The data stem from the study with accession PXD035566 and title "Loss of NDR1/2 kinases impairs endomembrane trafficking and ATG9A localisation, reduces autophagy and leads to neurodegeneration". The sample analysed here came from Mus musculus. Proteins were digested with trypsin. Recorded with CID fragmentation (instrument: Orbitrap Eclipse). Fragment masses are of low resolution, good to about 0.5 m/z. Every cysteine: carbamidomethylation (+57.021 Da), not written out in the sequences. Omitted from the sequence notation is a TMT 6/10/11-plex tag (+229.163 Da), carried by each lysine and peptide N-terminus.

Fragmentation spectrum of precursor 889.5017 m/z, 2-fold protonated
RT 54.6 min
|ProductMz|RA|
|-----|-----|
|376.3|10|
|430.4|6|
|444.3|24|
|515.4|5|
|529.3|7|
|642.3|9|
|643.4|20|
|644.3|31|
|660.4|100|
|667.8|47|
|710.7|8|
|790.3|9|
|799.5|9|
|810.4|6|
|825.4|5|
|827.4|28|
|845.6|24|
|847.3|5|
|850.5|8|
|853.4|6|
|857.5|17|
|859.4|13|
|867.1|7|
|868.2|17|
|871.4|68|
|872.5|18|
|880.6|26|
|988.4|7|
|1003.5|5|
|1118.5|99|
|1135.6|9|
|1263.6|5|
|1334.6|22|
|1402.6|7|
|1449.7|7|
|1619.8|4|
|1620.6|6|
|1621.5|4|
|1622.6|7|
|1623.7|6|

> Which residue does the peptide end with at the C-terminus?
Lysine, i.e. K.

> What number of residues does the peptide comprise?
12 residues long.

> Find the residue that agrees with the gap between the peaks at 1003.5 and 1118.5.
The two peaks differ by 115.0; this matches aspartate (D), residue mass 115.0.

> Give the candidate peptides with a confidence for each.
1) VDAQFGGVDQRK (99%)

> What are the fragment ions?
ion	m/z
y1	376.3
b2	444.3
y3-H2O	642.3
b4	643.4
y3	660.4
y10++	667.8
b5	790.3
b6	847.3
y5-NH3	857.5
parent-H2O++	880.6
y7	988.4
b8	1003.5
b9	1118.5
y8	1135.6
y9	1263.6
y10	1334.6
b11	1402.6
y11	1449.7

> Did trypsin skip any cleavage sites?
1, after R11.

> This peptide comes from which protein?
Tyrosine--tRNA ligase, cytoplasmic (Yars1, Q91WQ3), residues 179 to 190.